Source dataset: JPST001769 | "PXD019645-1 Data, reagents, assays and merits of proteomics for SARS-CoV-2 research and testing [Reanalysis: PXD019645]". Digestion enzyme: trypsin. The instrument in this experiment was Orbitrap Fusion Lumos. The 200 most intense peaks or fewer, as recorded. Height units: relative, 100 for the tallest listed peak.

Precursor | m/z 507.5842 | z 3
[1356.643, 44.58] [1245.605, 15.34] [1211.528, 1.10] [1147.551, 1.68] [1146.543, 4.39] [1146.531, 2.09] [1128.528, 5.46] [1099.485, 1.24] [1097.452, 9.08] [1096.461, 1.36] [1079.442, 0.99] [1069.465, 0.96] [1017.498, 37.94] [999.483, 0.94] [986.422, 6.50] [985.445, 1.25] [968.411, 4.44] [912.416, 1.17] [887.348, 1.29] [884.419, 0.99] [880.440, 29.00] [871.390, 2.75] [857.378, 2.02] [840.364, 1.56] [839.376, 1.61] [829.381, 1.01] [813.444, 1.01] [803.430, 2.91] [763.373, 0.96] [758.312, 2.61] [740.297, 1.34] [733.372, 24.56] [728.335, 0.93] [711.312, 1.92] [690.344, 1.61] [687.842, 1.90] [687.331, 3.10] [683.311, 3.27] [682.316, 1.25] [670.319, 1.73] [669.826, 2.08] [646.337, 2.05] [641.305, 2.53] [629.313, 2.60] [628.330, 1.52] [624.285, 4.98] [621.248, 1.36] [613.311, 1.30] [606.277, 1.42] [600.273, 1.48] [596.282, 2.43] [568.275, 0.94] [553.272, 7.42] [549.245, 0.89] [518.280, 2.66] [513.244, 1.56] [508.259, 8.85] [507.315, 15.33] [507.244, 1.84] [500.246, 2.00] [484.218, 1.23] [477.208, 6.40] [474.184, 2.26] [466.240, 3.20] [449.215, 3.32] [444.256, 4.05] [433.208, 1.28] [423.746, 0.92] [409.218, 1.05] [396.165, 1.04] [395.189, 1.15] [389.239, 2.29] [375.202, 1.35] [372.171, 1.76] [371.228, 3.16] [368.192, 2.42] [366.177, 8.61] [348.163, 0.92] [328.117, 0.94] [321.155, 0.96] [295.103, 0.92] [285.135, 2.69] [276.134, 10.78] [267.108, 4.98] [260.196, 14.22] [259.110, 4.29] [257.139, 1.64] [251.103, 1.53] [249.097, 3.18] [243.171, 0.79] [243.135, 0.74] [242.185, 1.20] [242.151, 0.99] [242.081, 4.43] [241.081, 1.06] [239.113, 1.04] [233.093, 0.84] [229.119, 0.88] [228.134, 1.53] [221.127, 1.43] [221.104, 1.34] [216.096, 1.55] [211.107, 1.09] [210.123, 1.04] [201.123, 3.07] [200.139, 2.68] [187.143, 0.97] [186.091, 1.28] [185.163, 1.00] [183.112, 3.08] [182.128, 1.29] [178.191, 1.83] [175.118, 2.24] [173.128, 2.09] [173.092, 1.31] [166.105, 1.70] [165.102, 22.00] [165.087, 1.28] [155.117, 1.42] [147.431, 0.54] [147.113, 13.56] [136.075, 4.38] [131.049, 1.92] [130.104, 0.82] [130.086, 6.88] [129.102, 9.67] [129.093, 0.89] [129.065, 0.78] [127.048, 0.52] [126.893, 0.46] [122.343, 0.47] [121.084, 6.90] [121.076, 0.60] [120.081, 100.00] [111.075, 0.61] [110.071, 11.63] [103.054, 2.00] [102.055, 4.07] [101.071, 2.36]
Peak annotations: 147.113 = y1; 260.196 = y2; 389.239 = y3; 518.280 = y4; 646.337 = y5; 733.372 = y6; 880.440 = y7; 1017.498 = y8; 1146.543 = y9; 1245.605 = y10; 687.331 = y11++; 276.134 = b2; 375.202 = b3; 641.305 = b5; 321.155 = b5++; 129.102 = y1-H2O; 130.086 = y1-NH3; 242.185 = y2-H2O; 243.171 = y2-NH3; 371.228 = y3-H2O; 628.330 = y5-H2O; 629.313 = y5-NH3; 999.483 = y8-H2O; 500.246 = y8-H2O++; 1128.528 = y9-H2O; 259.110 = b2-NH3; 985.445 = b8-H2O; 613.311 = a5; 200.139 = internal QV-CO; 201.123 = internal VE-CO; 211.107 = internal VE-H2O; 216.096 = internal SQ; 228.134 = internal QV; 229.119 = internal VE; 239.113 = internal EH-CO; 243.135 = internal EL; 249.097 = internal EH-H2O; 257.139 = internal HF-CO; 267.108 = internal EH; 285.135 = internal HF; 366.177 = internal VEH; 474.184 = internal SQEE; 513.244 = internal VEHF; 101.071 = immonium Q; 102.055 = immonium E; 110.071 = immonium H; 120.081 = immonium F; 111.075 = immonium H M+1; 121.084 = immonium F M+1; 130.104 = y1-H2O M+1; 1147.551 = y9 M+1
Possible identities:
- FQVEHFSQEELK, probability 0.99
Mods: none; Formula: C69H101N17O22; Theoretical neutral mass: 1519.7307 Da; Intensity explained: 60%; Bond coverage: 11 of 11; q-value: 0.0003; Measured neutral mass: 1519.731 Da